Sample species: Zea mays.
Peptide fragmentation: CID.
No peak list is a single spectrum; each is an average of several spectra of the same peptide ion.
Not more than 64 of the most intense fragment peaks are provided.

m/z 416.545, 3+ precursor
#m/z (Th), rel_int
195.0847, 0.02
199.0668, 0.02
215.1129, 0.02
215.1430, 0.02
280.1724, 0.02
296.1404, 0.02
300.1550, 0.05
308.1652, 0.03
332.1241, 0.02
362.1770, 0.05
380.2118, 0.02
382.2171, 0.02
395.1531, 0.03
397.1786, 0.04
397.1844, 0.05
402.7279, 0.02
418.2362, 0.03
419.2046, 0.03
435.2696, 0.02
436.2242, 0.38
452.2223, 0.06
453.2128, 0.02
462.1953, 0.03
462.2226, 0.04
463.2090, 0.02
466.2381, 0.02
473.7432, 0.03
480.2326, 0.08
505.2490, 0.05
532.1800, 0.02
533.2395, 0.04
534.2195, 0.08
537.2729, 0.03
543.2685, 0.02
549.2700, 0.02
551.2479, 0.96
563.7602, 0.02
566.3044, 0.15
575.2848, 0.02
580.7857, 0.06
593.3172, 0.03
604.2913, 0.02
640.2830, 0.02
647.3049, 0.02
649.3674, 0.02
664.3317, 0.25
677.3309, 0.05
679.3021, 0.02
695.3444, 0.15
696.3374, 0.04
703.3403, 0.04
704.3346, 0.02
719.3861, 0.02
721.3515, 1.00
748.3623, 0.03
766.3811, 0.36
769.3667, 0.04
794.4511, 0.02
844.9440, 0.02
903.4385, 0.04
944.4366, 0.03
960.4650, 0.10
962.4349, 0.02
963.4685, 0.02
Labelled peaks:
y3	435.2696
y4	566.3044
y5	695.3444
y6	766.3811
y7	903.4385
y7 2+	452.2223
y8	960.4650
y9 2+	537.2729
y10 2+	580.7857
y3-NH3	418.2362
y5-H2O	677.3309
IGH internal	308.1652
AEM internal	332.1241
y5 iso1	696.3374
ID: SSIGHAEMLFR [99%]
Modified residues: none | Formula: C54H86N16O16S | Share of listed intensity explained: 23% | Residues the ladder does not order: L9-R11